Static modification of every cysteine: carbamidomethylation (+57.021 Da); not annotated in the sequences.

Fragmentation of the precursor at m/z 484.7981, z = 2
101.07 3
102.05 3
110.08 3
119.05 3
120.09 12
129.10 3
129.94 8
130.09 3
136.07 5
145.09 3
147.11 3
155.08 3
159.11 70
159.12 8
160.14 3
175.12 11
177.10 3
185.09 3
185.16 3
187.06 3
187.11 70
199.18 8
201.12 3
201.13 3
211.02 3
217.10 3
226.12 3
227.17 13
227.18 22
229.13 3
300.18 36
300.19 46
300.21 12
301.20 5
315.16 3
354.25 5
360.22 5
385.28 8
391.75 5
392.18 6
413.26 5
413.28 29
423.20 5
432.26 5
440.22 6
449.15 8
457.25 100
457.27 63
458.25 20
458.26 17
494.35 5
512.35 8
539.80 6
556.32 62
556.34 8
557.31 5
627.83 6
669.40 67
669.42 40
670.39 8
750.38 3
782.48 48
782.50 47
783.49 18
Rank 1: SVLLVPQGR
Posterior probability: 0.99
Alternative assignments: none
Modified residues: none; Chemical formula: C43H77N13O12; Monoisotopic mass: 967.5815 Da; Mass error: +0.2 ppm; Bond coverage: 5 of 8; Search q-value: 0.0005; Measured neutral mass: 967.582 Da
Ions assigned:
- 101.07: Q immonium
- 159.11: a2+
- 175.12: y1+
- 187.11: b2+
- 199.18: int. LL-CO
- 226.12: int. PQ
- 227.18: int. LL
- 229.13: y4++
- 300.19: b3+
- 301.20: b3+ iso1
- 385.28: a4+
- 391.75: y7++
- 413.28: b4+
- 440.22: y4-NH3+
- 457.25: y4+
- 458.25: y4+ iso1
- 458.26: y4+ iso1
- 494.35: b5-H2O+
- 512.35: b5+
- 556.32: y5+
- 669.40: y6+
- 782.48: y7+
- 783.49: y7+ iso1

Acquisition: organism=Vitis vinifera. Sample details: material: leaf apoplastic fluid; extract: apoplastic proteins, methanol/ammonium acetate precipitated, in-gel trypsin digest. Digestion of the proteins employed trypsin. The experiment used TripleTOF 6600 as its mass spectrometer.